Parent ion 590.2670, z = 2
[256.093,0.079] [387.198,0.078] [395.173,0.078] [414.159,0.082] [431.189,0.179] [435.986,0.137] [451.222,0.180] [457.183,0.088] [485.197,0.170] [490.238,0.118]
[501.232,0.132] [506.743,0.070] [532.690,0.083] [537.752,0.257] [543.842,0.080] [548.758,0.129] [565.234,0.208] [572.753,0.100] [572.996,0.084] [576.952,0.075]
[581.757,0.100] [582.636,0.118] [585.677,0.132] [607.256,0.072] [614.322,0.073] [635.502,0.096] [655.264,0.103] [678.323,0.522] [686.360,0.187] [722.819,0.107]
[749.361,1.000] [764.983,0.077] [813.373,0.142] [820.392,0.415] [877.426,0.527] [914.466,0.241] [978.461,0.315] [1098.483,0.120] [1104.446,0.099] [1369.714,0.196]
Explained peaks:
ion	m/z
y4	565.234
y5 +I	678.323
y6 +A	749.361
y7 +A	820.392
y8 +G	877.426
y9 +T	978.461
b5	431.189
y5-CH4SO	614.322
y9-CH4SO	914.466
y10-H2O²⁺	537.752
b5-NH3	414.159
b6-NH3	485.197
prec-NH3²⁺	581.757
Top candidate: SNTGAAIDQM(+15.99)R (confidence 0.90)
Chemical formula: C45H78N16O19S; Calculated mass: 1178.5350 Da; Precursor error: -13.2 ppm; Share of listed intensity explained: 58%; Bond coverage: 6 of 10; From protein: Collagen alpha-5(VI) chain (COL6A5, A8TX70); Protein positions: 312-322; Observed mass: 1178.519 Da

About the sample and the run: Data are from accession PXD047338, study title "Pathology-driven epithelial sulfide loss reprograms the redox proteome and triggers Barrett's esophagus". organism=Homo sapiens. Experimental condition: material: esophageal biopsy. Peptides were produced with trypsin as the protease. Which instrument? timsTOF Pro 2.